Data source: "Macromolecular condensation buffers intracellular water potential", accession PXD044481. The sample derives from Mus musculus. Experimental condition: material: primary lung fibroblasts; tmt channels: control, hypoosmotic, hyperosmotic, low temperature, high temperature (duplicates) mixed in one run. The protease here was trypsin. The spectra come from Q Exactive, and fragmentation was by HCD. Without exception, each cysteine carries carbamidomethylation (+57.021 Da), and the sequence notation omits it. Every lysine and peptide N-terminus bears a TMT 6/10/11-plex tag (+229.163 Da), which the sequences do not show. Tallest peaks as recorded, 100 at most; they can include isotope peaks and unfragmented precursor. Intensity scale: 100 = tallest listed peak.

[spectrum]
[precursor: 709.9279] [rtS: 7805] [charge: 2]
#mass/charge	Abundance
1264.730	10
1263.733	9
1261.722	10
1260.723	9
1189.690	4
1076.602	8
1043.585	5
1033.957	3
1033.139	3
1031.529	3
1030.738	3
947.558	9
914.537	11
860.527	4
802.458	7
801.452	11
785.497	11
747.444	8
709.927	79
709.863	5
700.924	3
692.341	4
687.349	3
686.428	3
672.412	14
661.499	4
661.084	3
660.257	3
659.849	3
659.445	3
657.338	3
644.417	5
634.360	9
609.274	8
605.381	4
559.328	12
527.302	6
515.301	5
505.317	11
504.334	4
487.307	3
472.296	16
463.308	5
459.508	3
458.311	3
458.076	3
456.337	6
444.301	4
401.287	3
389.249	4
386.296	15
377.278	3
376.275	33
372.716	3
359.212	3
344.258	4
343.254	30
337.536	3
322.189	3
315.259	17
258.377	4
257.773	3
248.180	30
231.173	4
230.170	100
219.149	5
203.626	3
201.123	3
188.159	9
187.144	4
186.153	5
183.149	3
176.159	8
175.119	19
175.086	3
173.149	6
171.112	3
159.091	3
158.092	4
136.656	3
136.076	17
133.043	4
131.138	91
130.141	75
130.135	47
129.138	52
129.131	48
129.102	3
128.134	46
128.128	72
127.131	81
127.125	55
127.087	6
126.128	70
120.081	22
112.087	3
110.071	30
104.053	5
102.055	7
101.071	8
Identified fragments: 376.275 (y1); 505.317 (y2); 634.360 (y3); 747.444 (y4); 860.527 (y5); 947.558 (y6); 1076.602 (y7); 343.254 (b1); 472.296 (b2); 559.328 (b3); 672.412 (b4); 785.497 (b5); 914.537 (b6); 1043.585 (b7); 487.307 (y2-H2O); 315.259 (a1); 444.301 (a2); 644.417 (a4); 700.924 (precursor-H2O 2+); 709.927 (precursor 2+); 102.055 (imm E); 230.170 (cleaved tag); 126.128 (reporter); 127.125 (reporter); 127.131 (reporter); 128.128 (reporter); 128.134 (reporter); 129.131 (reporter); 129.138 (reporter); 130.135 (reporter); 130.141 (reporter); 131.138 (reporter); 231.173 (cleaved tag 13C); 344.258 (b1 13C); 377.278 (y1 13C)
Top hit: LESLLEEK
Probability correct: 0.99
Close rivals: none in contention
Mods: only the fixed ones
Monoisotopic mass: 1417.8434 Da
Share of listed intensity explained: 72%
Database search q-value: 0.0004
Species: Mus musculus
Residues the ladder does not order: none